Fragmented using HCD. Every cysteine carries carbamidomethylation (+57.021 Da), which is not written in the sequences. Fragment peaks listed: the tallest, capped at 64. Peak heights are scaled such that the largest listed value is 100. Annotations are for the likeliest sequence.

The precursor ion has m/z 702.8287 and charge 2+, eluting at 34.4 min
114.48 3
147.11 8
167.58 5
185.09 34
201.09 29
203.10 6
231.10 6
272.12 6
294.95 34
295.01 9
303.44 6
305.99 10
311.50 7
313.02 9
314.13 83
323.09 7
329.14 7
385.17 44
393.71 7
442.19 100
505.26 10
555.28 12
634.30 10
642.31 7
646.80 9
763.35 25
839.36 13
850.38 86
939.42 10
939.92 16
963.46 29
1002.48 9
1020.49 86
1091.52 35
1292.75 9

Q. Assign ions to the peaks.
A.
  147.11 y(1)
  505.26 y(4)
  634.30 y(5)
  763.35 y(6)
  850.38 y(7)
  963.46 y(8)
  1020.49 y(9)
  1091.52 y(10)
  185.09 b(2)
  314.13 b(3)
  385.17 b(4)
  442.19 b(5)
  555.28 b(6)
  642.31 b(7)
  1002.48 y(9)-H2O
  201.09 int(AE)
  203.10 int(ET-CO)
  231.10 int(ET)
  272.12 int(AEA)
  329.14 int(AEAG)

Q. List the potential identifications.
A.
1. [Acetyl]-AAEAGLSEEETQK | 99%